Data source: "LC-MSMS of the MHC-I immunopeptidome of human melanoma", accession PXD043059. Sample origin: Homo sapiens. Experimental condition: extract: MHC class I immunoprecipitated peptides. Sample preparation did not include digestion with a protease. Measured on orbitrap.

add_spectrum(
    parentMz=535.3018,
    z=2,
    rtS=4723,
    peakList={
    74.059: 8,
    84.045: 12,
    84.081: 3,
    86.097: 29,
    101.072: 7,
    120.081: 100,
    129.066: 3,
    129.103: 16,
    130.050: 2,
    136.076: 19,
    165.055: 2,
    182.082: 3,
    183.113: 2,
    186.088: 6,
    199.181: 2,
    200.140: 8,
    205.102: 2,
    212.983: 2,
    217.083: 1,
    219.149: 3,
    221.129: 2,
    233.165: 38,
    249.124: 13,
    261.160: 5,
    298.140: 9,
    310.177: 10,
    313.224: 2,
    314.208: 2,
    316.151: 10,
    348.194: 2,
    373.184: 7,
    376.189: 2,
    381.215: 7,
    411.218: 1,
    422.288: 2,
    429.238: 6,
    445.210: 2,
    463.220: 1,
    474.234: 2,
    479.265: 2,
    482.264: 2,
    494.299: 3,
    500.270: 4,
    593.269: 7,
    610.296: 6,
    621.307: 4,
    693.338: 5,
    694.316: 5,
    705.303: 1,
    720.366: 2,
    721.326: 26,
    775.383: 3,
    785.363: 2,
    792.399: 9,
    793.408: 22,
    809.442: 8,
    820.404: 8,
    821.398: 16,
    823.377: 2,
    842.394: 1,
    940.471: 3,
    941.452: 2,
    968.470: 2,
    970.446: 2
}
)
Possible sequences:
1) FIDSIIAKY 99%
Molecular formula: C52H80N10O14 | Theoretical neutral mass: 1068.5855 Da | Precursor mass error: +3.3 ppm | Share of listed intensity explained: 54% | Bond coverage: 7 of 8 | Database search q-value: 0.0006 | From protein: ATP-binding cassette sub-family D member 3 (ABCD3, P28288) | Measured neutral mass: 1068.589 Da | Residues whose order the peaks leave open: F1-I2
Matched peaks: 84.081 [immonium K-NH3] | 86.097 [immonium L/I] | 120.081 [immonium F] | 136.076 [immonium Y] | 182.082 [y1] | 200.140 [int AK] | 233.165 [a2] | 261.160 [b2] | 298.140 [int IDS-H2O] | 310.177 [y2] | 313.224 [int IAK] | 314.208 [int SII] | 316.151 [int IDS] | 348.194 [a3] | 376.189 [b3] | 381.215 [y3] | 429.238 [int IDSI] | 445.210 [b4-H2O] | 463.220 [b4] | 494.299 [y4] | 809.442 [y7]